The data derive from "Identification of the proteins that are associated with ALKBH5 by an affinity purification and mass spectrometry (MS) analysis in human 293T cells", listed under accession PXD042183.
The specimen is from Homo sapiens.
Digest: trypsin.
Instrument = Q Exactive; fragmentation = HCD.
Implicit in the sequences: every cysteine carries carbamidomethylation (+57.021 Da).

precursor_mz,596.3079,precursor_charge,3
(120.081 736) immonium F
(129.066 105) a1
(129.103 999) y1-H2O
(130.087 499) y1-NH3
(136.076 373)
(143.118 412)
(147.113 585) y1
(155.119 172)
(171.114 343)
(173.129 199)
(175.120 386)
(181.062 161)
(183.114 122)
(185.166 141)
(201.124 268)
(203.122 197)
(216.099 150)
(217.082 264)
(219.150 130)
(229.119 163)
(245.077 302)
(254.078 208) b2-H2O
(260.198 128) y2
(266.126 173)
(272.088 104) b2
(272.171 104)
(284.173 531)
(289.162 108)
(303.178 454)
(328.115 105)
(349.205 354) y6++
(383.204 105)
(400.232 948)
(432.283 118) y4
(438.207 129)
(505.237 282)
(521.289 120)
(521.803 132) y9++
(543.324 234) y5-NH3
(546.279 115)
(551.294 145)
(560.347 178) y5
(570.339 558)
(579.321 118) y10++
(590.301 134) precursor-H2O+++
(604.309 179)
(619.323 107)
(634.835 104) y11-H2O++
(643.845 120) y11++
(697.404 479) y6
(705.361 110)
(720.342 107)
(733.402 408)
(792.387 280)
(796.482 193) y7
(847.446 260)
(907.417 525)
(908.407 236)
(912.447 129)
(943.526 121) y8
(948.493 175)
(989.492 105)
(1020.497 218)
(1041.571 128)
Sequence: (+42.01)-NDTKEDVFVHQTAIK (0.85)
Chemical formula: C78H123N21O27
Calculated mass: 1785.8897 Da
Precursor mass error: +6.8 ppm
Intensity explained: 35%
Observed mass: 1785.902 Da